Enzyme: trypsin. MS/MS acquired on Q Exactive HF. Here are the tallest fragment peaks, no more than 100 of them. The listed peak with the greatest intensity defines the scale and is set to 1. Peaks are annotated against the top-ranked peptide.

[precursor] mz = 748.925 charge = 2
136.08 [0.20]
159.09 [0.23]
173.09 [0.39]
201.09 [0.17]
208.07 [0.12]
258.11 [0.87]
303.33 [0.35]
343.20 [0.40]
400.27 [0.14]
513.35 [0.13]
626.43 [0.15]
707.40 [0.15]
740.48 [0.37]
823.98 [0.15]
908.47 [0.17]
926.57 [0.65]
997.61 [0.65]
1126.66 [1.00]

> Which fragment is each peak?
y(10) at 1126.66, b(3) at 258.11, y(9) at 997.61, y(8) at 926.57, a(2) at 173.09, y(6) at 740.48, b(2) at 201.09, y(5) at 626.43, y(3) at 400.27, y(4) at 513.35

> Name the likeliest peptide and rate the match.
AEGIEASVNIIRPK [99%]

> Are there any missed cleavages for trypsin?
No, none.

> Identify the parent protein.
Iron-sulfur cluster carrier protein (NAMH_0347, B9L812, Nautilia profundicola), residues 66 to 79.